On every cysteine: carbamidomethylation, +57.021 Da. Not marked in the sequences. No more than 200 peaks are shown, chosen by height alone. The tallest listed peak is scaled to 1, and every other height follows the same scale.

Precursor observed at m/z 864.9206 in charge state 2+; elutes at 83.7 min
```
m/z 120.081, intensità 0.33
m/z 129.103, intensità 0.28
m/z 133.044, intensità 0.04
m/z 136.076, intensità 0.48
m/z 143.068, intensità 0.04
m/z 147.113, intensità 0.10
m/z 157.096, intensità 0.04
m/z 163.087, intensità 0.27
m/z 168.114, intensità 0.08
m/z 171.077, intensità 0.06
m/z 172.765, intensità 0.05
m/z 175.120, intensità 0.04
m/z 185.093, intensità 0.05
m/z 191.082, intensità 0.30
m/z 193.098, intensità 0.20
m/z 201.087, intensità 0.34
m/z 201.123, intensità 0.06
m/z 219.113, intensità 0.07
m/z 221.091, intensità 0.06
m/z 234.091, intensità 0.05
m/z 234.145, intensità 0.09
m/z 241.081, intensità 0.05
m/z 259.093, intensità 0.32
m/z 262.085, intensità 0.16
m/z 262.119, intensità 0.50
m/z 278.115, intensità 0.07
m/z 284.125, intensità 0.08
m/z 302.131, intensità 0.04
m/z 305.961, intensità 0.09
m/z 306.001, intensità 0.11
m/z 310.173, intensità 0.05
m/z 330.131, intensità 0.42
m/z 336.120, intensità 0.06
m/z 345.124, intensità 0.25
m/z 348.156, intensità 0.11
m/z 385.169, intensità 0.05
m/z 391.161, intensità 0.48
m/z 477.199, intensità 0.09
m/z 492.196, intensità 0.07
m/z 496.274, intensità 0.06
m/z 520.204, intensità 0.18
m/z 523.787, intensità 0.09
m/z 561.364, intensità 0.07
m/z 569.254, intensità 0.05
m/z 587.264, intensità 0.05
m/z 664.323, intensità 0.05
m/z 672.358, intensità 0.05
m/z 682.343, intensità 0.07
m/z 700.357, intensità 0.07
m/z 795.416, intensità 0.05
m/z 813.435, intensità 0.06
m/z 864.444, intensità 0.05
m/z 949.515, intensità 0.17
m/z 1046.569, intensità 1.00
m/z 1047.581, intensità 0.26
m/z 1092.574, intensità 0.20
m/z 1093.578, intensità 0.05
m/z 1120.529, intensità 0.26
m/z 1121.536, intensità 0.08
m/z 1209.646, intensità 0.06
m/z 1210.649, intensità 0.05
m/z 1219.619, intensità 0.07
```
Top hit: [+43.0058]-FAEEYPGETTTILSK 0.90
Modifications: carbamylation on the N-terminus
Molecular formula: C77H117N17O28
Calculated mass: 1727.8254 Da
Error: +0.7 ppm
Matched intensity: 66%
Cleavages seen: 9 of 14
From protein: Carbon-nitrogen hydrolase (CD630_04870, Q188T2)
Taxon: Clostridioides difficile
Observed mass: 1727.827 Da
Residues the ladder does not order: G7-T10, T11-L13
Fragment matches: 1046.569 -> y10+, 262.119 -> b2+, 136.076 -> imm. Y, 391.161 -> b3+, 330.131 -> internal AEE, 201.087 -> internal AE, 120.081 -> imm. F, 259.093 -> internal EE, 191.082 -> b1+, 129.103 -> y1-H2O+, 163.087 -> a1+, 1047.581 -> y10+ M+1, 520.204 -> b4+, 949.515 -> y9+, 147.113 -> y1+, 523.787 -> y10++, 234.145 -> y2+, 284.125 -> internal PGE, 561.364 -> y5+, 1209.646 -> y11+, 201.123 -> internal LS, 1210.649 -> y11+ M+1, 241.081 -> internal EE-H2O, 385.169 -> internal PGET, 587.264 -> internal PGETTT

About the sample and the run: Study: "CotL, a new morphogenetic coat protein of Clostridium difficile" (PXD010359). Organism of origin: Clostridioides difficile 630. The sample: strain: 630; material: spores; extract: total spore proteins, urea 8 M. The digesting enzyme was trypsin. Spectra were acquired by HCD fragmentation; the instrument was Q Exactive HF.